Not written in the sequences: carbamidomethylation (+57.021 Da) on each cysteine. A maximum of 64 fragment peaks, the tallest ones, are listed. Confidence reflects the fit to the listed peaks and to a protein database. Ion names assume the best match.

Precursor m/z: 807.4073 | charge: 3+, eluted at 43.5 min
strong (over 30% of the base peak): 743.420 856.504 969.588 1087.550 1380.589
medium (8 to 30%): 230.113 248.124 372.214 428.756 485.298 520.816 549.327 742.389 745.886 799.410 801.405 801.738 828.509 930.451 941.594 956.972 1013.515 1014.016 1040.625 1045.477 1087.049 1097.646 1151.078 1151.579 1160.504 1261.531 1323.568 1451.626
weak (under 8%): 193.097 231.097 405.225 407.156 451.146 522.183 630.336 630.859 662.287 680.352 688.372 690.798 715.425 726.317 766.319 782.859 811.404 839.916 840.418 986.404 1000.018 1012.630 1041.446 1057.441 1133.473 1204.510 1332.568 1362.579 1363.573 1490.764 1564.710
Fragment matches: 230.113 y2-H2O, 231.097 y2-NH3, 248.124 y2, 372.214 b7 2+, 405.225 internal-GPHI, 407.156 internal-AGYD, 428.756 b8 2+, 451.146 internal-GYDD, 485.298 b9 2+, 520.816 b10 2+, 549.327 b11 2+, 630.336 b6, 630.859 b12 2+, 662.287 y11 2+, 688.372 b13 2+, 690.798 y12 2+, 715.425 a7, 726.317 y13 2+, 742.389 y6, 743.420 b7, 745.886 b14 2+, 782.859 y14 2+, 799.410 y7, 801.405 prec-H2O 3+, 801.738 prec-NH3 3+, 811.404 b15 2+, 828.509 a8, 839.916 b16 2+, 840.418 b16 2+ M+1, 856.504 b8, 930.451 y8, 941.594 a9, 956.972 b18 2+, 969.588 b9, 1012.630 a10, 1013.515 b19 2+, 1014.016 b19 2+ M+1, 1040.625 b10, 1045.477 y9, 1087.049 b20 2+, 1087.550 b20 2+ M+1, 1097.646 b11, 1151.078 b21 2+, 1151.579 b21 2+ M+1, 1160.504 y10, 1323.568 y11, 1362.579 y12-H2O, 1363.573 y12-NH3, 1380.589 y12, 1451.626 y13, 1490.764 b14, 1564.710 y14
Proposed peptides: {"RPYGVGLLIAGYDDMGPHIFQT": "secure, 99%"}
Theoretical neutral mass: 2419.1995 Da
Precursor error: +0.3 ppm
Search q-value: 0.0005
Protein: Proteasome subunit alpha type-1 (PSMA1, P25786)
Precursor neutral mass: 2419.200 Da
Order not shown by the fragments: R1-G6, P17-H18

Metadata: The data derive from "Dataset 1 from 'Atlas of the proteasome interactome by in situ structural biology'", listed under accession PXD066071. Source organism: Homo sapiens. In situ photo-crosslinking (SDA, UV) of HCT116 cells with a tagged proteasome subunit, followed by pull-down and crosslinking mass spectrometry to map proteasome interactions. These runs are size-exclusion fractions of enriched crosslinked peptides from the 26S proteasome, measured with a BoxCar method. Experimental condition: treatment: in situ SDA crosslinking with UV; fraction: SEC fraction 6. Digestion of the proteins employed trypsin. Acquired on Orbitrap Eclipse.